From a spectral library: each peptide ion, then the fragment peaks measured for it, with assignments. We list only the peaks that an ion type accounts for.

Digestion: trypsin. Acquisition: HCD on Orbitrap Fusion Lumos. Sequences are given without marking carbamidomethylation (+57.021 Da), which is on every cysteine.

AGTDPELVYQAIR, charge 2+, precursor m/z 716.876
(136.076,59.7%) (Imm-Y)
(175.119,44.4%) (y1)
(230.114,23.2%) (b3)
(544.810,40.3%) (y9^2)
(650.364,71.6%) (y5)
(749.432,61.6%) (y6)
(862.514,53.1%) (y7)
(991.559,23.8%) (y8)
(1088.611,100.0%) (y9)
Match confidence: firm, 99%

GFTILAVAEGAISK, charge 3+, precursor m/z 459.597
(102.055,16.5%) (Imm-E)
(120.081,67.6%) (Imm-F)
(177.103,100.0%) (a2)
(234.145,59.8%) (y2)
(288.135,15.4%) (b3-H2O)
(306.146,16.9%) (b3)
(347.229,21.7%) (y3)
(401.219,14.3%) (b4-H2O)
(475.288,80.3%) (y5)
(585.340,37.1%) (b6-H2O)
(604.331,67.1%) (y6)
(675.367,87.1%) (y7)
(684.408,14.6%) (b7-H2O)
(774.435,23.4%) (y8)
(845.472,22.4%) (y9)
(958.555,17.0%) (y10)
Match confidence: firm, 99%

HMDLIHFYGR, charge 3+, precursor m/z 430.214
(110.072,100.0%) (Imm-H)
(120.081,31.5%) (Imm-F)
(136.076,12.6%) (Imm-Y)
(175.119,18.2%) (y1)
(269.107,9.5%) (b2)
(340.170,25.7%) (y5^2)
(374.185,8.8%) (b6^2)
(384.135,12.0%) (b3)
(395.205,22.4%) (y3)
(497.219,23.7%) (b4)
(542.273,53.6%) (y4)
(582.309,11.0%) (a5)
(610.303,22.3%) (b5)
(679.332,26.0%) (y5)
Match confidence: firm, 99%

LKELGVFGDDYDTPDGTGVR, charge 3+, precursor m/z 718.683
(120.081,18.5%) (Imm-F)
(136.076,26.8%) (Imm-Y)
(175.119,13.0%) (y1)
(351.183,57.5%) (y7^2)
(371.230,7.8%) (b3)
(399.224,7.1%) (internal ELGV)
(401.707,11.4%) (y8^2)
(489.279,23.9%) (y5)
(604.306,18.1%) (y6)
(640.405,16.3%) (b6)
(701.359,100.0%) (y7)
(787.470,6.5%) (b7)
(802.407,23.3%) (y8)
(917.433,23.5%) (y9)
(1074.551,11.6%) (b10)
(1453.684,7.6%) (b13)
Match confidence: firm, 99%